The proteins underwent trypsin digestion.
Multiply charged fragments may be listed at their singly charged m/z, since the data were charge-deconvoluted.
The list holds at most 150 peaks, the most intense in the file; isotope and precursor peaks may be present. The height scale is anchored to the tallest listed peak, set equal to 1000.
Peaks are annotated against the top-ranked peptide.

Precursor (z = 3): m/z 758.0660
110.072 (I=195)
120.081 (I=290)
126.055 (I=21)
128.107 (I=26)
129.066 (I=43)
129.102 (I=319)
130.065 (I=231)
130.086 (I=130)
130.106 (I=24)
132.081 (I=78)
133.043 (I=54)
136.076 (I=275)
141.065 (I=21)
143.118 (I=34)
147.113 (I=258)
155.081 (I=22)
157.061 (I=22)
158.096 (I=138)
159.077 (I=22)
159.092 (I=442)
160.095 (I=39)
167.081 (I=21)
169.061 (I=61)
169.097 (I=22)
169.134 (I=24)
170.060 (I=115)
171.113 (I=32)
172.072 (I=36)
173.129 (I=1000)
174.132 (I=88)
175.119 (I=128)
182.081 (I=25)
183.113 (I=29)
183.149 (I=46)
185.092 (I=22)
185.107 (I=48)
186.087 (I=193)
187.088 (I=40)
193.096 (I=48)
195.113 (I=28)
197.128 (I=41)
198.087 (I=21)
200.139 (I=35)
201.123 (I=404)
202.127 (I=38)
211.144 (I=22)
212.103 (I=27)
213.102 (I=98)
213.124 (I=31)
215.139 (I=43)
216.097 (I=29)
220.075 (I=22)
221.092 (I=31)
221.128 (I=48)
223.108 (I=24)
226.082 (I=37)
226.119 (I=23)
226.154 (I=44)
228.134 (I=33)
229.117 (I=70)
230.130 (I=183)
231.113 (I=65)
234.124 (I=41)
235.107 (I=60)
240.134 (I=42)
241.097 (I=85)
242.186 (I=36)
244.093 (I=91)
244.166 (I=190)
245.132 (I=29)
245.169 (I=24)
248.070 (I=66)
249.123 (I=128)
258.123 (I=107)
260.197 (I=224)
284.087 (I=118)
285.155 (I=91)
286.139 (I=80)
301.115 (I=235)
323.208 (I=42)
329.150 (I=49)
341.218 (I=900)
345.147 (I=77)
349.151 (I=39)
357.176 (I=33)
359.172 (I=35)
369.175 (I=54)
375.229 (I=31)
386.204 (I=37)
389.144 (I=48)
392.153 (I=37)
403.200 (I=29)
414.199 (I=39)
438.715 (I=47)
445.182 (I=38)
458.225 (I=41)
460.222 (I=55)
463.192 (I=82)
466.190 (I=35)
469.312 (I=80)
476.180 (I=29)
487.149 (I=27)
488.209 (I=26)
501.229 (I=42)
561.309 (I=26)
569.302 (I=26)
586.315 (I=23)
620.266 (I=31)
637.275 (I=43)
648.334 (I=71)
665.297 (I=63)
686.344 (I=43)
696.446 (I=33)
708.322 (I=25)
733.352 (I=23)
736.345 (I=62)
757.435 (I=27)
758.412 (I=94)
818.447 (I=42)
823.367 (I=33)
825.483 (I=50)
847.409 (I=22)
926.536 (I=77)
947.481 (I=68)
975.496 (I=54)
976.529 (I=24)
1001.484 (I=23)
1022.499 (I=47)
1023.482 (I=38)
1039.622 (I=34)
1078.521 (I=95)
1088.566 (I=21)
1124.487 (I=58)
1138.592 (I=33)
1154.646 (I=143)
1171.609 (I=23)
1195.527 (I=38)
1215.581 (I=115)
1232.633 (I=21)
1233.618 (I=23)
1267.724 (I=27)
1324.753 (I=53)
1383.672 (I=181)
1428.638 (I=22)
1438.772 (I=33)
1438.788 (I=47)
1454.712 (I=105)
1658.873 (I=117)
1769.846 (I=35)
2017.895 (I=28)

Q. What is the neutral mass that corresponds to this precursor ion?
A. 2271.176 Da, which is the difference m/z − 1.00728 multiplied by 3.

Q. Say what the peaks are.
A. 173.129: a2, 341.218: y3, 201.123: b2, 129.102: y1-H2O, 136.076: Imm-Y, 147.113: y1, 301.115: GQD internal, 244.166: y2, 1154.646: y10, 130.086: y1-NH3, 1658.873: y15, 285.155: NGI internal, 174.132: a2 iso1, 286.139: DIG internal, 469.312: y4, 926.536: y8, 369.175: b4-NH3, 1324.753: y12, 825.483: y7, 1438.788: y13, 226.154: y2-H2O, 240.134: b3-H2O, 323.208: y3-H2O, 501.229: b5, 458.225: LTEN internal, 414.199: LGQD internal, 202.127: b2 iso1, 386.204: b4, 392.153: GYNG internal, 1039.622: y9, 357.176: QDI internal, 696.446: y6, 171.113: y3^2+, 183.113: b2-H2O, 1267.724: y11, 130.106: y1-H2O iso1, 245.169: y2 iso1

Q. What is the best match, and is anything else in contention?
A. SLGQDIGYNGIDLTENLKPPK
Certainty: 99%

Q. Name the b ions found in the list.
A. b2, b4 and b5.